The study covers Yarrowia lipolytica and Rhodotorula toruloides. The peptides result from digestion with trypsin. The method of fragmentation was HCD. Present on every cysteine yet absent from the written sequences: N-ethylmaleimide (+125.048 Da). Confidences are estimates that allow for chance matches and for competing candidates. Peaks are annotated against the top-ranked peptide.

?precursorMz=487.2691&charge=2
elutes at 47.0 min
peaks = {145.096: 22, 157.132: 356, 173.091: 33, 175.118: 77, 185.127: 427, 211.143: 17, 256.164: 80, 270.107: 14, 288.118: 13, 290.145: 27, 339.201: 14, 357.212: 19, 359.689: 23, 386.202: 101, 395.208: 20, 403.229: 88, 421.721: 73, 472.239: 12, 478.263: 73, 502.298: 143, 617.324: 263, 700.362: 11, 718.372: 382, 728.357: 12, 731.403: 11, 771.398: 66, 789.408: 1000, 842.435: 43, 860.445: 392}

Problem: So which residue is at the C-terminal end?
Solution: Arginine (R).

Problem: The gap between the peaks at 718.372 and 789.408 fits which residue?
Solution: The peaks are 71.036 apart, matching alanine (A) with residue mass 71.037.

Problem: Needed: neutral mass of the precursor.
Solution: The calculation (m/z − 1.00728) × 2 returns 972.524 Da.

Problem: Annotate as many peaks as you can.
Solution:
y1	175.12
y2	290.15
y3	403.23
y4	502.30
y5	617.32
y6	718.37
y6^2	359.69
y7	789.41
y7^2	395.21
y8	860.45
b2	185.13
b3	256.16
b4	357.21
b5	472.24
y3-NH3	386.20
y6-H2O	700.36
y7-H2O	771.40
y8-H2O	842.44
y8-H2O^2	421.72
b4-H2O	339.20
a2	157.13
parent-H2O^2	478.26
int. AT-CO	145.10
int. AT	173.09
int. ATD-H2O	270.11
int. ATD	288.12

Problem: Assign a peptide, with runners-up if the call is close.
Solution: LAATDVLDR
Certainty: confident

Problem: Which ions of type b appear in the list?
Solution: b2, b3, b4 and b5.

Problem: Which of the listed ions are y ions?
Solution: y1, y2, y3, y4, y5, y6, y7 and y8.